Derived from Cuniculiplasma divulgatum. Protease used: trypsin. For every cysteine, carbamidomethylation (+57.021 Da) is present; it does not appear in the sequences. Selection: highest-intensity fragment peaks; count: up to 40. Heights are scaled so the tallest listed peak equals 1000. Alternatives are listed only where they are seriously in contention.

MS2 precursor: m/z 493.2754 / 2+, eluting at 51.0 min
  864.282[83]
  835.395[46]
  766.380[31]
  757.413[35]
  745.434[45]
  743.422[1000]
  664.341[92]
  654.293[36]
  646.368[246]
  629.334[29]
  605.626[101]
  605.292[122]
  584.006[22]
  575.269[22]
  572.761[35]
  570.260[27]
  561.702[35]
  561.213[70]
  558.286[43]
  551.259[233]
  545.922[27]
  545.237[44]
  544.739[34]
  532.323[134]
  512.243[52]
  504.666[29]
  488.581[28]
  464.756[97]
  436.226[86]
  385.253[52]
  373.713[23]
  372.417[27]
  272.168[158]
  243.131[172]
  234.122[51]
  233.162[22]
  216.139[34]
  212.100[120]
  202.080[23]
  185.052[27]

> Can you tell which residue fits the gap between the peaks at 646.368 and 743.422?
Taking the difference yields 97.054, in agreement with proline (P), residue mass 97.053.

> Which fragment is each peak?
y6	743.422
y5	646.368
b2	243.131
y2	272.168
y4	532.323
b4-H2O	436.226
y3	385.253
y5-NH3	629.334

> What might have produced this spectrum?
IEPNFIPR (confidence 99%)

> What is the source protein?
Exosome complex component Rrp42 (rrp42, A0A1R4A5G2), residues 40 to 47.

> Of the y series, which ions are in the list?
y2, y3, y4, y5 and y6.